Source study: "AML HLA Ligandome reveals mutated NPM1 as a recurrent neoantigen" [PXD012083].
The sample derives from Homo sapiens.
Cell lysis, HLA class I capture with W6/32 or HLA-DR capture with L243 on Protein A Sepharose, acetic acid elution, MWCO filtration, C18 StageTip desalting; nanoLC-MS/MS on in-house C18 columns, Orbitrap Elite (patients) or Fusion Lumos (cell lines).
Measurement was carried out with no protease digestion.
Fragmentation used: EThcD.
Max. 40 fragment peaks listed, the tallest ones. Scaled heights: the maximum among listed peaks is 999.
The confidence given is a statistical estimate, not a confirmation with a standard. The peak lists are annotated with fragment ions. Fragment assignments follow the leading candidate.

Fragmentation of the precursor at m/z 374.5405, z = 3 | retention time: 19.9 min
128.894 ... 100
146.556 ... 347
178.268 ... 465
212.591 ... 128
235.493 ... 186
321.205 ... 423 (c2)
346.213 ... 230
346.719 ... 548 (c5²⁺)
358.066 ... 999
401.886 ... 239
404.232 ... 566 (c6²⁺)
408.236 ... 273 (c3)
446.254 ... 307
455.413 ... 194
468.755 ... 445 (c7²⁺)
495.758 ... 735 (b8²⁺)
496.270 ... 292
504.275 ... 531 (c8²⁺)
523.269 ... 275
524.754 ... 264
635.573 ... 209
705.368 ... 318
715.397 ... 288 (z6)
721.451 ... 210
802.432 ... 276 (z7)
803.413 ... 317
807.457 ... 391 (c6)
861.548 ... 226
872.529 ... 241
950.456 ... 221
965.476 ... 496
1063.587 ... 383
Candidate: FRSKRDEAL (confident, 99%)
Modifications: none; Molecular formula: C48H80N16O15; Intensity explained: 40%; From protein: DNA excision repair protein ERCC-5 (ERCC5, P28715); Organism: Homo sapiens; Measured neutral mass: 1120.600 Da; Residues the ladder does not order: F1-R2, K4-R5